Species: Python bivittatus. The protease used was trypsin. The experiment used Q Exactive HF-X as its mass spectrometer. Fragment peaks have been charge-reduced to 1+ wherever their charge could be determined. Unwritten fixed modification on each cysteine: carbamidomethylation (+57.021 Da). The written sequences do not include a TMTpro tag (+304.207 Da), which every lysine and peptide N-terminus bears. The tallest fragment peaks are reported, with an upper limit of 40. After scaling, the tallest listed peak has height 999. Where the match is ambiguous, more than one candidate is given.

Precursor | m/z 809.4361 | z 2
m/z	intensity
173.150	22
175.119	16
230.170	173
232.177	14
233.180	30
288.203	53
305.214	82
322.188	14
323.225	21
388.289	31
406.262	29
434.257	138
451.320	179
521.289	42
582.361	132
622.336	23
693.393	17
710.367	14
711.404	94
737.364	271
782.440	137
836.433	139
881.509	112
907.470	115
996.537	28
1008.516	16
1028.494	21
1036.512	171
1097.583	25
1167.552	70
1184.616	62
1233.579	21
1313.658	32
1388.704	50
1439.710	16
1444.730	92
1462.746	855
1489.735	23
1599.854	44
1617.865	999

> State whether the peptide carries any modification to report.
Modifications to report: none.

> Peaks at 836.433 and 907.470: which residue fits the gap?
It works out to 71.037, which fits alanine (A) (residue mass 71.037).

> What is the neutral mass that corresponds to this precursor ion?
Taking the proton mass 1.00728 off the m/z and then multiplying by 2 gives 1616.858 Da.

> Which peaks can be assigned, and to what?
y1 at 451.32, y2 at 582.36, y3 at 711.40, y4 at 782.44, y5 at 881.51, y6 at 996.54, y7 at 1097.58, y8 at 1184.62, b1 at 434.26, b2 at 521.29, b3 at 622.34, b4 at 737.36, b5 at 836.43, b6 at 907.47, b7 at 1036.51, b8 at 1167.55, y3-H2O at 693.39, a1 at 406.26, a7 at 1008.52, p at 1617.87, cleaved tag at 305.21

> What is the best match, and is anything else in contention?
ESTDVAEMK
Match confidence: 99%

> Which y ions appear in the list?
y1, y2, y3, y4, y5, y6, y7 and y8.

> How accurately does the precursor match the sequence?
Taking 809.4361 as the calculated m/z, the error equals 0.0 ppm.